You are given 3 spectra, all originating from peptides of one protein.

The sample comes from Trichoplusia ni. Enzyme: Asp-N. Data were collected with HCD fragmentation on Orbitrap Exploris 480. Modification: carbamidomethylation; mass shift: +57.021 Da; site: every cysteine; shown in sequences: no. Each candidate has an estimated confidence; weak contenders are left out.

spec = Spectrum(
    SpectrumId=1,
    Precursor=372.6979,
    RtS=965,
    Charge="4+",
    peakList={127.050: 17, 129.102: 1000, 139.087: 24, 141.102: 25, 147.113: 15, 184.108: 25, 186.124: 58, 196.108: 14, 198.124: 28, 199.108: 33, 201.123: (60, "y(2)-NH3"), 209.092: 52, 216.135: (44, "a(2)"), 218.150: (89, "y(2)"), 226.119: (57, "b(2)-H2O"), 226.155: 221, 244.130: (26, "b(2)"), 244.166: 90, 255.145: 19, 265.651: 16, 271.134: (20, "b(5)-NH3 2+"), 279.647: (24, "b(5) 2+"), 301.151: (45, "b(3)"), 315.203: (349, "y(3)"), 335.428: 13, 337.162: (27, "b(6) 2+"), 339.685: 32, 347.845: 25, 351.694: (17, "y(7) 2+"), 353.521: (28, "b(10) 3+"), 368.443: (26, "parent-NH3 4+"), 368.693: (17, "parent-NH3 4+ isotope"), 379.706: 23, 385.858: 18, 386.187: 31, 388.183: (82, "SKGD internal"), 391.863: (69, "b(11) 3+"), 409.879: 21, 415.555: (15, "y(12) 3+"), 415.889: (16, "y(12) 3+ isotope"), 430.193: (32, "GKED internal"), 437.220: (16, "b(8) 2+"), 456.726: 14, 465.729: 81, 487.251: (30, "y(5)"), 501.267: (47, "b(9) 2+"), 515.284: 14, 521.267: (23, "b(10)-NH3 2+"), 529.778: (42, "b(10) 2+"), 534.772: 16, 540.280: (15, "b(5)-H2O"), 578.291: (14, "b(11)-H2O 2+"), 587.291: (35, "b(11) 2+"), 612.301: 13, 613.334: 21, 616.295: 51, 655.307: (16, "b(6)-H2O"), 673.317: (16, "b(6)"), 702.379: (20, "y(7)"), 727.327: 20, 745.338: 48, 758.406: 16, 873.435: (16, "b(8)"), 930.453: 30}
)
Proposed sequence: DKGKEDLSKGDPKA
Est. probability: 0.99

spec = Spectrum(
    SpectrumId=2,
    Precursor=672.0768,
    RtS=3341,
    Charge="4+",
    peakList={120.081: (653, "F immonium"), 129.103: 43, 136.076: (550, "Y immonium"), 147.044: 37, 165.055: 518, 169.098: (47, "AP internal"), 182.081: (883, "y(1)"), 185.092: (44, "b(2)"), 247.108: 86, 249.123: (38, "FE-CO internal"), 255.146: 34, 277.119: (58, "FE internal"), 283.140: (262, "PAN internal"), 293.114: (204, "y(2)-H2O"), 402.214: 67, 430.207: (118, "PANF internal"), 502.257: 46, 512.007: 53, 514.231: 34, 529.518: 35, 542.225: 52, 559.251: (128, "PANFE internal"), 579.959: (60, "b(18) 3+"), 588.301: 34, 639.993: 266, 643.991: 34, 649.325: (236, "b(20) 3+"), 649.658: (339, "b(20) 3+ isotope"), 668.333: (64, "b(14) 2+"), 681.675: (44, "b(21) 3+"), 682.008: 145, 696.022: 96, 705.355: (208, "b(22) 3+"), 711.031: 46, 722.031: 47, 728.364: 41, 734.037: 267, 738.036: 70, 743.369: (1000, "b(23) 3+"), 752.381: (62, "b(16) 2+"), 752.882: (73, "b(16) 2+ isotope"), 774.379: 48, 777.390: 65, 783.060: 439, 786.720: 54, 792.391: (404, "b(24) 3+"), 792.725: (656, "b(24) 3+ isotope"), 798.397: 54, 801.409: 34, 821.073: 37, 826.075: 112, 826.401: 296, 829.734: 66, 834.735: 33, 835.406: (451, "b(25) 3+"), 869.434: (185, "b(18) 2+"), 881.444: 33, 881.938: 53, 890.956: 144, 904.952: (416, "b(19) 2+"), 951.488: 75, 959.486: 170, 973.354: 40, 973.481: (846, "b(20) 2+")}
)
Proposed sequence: (ac)-AAPMREGAPAGGARPAPHAHPANFEY
Est. probability: 0.99

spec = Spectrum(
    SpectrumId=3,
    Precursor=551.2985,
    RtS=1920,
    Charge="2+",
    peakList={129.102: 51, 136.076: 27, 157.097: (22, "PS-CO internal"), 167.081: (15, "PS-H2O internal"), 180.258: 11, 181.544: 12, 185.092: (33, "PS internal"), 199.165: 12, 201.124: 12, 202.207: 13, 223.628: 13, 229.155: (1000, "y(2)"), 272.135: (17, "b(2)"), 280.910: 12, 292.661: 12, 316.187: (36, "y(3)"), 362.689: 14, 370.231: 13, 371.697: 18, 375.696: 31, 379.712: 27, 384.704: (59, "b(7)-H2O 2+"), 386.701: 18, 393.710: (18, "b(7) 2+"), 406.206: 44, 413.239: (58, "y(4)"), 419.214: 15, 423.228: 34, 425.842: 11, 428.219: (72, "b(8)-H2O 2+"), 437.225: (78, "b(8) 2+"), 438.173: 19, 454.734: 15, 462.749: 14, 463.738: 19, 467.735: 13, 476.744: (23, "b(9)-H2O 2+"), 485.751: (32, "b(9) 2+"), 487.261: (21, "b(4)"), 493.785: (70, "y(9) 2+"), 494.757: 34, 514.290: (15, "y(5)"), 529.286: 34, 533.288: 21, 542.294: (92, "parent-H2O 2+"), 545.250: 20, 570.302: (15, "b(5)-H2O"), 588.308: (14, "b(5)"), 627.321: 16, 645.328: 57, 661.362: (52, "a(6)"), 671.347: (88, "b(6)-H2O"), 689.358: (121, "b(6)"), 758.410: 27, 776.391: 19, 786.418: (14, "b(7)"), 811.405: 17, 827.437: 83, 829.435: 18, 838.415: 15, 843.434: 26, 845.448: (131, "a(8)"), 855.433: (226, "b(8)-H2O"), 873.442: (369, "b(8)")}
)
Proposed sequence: DRSKTTPSPL
Est. probability: 0.99

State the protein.
Zinc finger protein 608-like isoform X1 (LOC113505134, A0A7E5WT87).

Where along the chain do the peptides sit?
AAPMREGAPAGGARPAPHAHPANFEY (2-27), DKGKEDLSKGDPKA (664-677), DRSKTTPSPL (728-737).

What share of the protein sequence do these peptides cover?
5% coverage, from 50 of 1025 residues.